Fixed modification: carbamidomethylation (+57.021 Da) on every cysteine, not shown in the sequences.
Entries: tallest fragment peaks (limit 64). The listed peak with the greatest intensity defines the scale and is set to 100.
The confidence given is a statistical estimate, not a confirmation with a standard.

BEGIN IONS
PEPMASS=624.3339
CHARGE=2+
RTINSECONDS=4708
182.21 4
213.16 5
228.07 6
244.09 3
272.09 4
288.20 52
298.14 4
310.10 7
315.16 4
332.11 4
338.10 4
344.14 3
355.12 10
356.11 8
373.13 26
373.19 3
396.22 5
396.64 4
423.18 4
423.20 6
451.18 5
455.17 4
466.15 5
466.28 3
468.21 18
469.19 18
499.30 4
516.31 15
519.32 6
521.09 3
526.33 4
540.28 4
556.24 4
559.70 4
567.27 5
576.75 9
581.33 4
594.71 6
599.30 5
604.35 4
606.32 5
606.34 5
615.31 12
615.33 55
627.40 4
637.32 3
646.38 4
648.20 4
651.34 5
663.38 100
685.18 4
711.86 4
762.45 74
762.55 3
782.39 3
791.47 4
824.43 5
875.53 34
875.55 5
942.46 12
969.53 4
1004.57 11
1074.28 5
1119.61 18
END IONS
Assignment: QDELVFLDLR
Chance of being right: 99%
Mods: none | Elemental formula: C56H90N14O18 | Calculated mass: 1246.6558 Da | Error: -2.0 ppm | Share of listed intensity explained: 68% | Protein: Leucine-rich alpha-2-glycoprotein-like (LOC113120811, A0A6P6RML4) | Position in protein: 246-255 | Observed mass: 1246.653 Da | Residues the ladder does not order: L7-D8, L9-R10
Labelled peaks: int. LV (213.16), b2 (244.09), y2 (288.20), b3-H2O (355.12), b3-NH3 (356.11), b3 (373.13), b4-H2O (468.21), b4-NH3 (469.19), y4 (516.31), b5-H2O (567.27), precursor-H2O 2+ (615.33), y5 (663.38), y6 (762.45), y7 (875.53), b8-H2O (942.46), y8 (1004.57), y9 (1119.61)

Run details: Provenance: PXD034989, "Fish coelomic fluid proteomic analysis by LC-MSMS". The proteins underwent trypsin digestion. Instrument | timsTOF Pro.